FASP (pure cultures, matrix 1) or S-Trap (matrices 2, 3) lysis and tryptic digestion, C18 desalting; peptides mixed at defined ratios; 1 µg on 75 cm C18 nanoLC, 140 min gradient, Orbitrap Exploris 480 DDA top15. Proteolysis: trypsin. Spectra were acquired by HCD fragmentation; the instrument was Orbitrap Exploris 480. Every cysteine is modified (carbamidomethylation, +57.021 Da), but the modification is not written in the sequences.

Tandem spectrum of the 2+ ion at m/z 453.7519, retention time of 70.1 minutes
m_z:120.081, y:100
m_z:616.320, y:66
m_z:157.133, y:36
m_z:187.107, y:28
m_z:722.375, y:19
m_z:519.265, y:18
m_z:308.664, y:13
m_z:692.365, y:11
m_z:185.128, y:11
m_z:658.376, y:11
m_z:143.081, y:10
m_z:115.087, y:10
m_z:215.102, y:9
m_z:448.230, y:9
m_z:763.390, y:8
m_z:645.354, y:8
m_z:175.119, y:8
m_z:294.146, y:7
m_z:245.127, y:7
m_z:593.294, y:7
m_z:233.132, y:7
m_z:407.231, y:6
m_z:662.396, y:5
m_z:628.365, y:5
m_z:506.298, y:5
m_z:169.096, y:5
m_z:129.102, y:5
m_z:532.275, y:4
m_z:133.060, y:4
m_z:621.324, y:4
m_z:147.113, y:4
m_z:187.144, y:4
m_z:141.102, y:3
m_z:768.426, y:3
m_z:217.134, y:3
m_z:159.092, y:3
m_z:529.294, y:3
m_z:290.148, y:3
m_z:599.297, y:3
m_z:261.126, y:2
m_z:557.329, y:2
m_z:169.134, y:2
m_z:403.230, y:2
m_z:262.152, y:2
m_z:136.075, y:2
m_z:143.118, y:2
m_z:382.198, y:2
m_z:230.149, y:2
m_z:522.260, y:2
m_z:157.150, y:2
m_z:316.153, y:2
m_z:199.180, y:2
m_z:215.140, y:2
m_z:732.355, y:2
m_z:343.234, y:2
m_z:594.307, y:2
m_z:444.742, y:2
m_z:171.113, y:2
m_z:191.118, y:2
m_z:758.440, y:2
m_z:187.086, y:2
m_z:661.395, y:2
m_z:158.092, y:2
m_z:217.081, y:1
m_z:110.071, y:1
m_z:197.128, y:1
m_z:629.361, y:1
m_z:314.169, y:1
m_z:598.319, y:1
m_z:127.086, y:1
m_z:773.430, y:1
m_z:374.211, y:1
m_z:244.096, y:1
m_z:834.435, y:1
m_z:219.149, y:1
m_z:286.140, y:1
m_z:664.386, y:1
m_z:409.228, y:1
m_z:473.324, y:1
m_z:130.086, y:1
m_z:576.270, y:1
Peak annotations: 147.113 is y(1), 294.146 is y(2), 407.231 is y(3), 506.298 is y(4), 621.324 is y(5), 722.375 is y(6), 185.128 is b(2), 129.102 is y(1)-H2O, 130.086 is y(1)-NH3, 230.149 is y(2)-CH4SO, 343.234 is y(3)-CH4SO, 557.329 is y(5)-CH4SO, 658.376 is y(6)-CH4SO, 409.228 is y(7)-H2O²⁺, 157.133 is a(2), 444.742 is prec-H2O²⁺
Best match: ALTDVLM(ox)K
Confidence: very high
Precursor mass error: +0.0 ppm | Share of listed intensity explained: 21% | Cleavages seen: 6 of 7 | Observed mass: 905.489 Da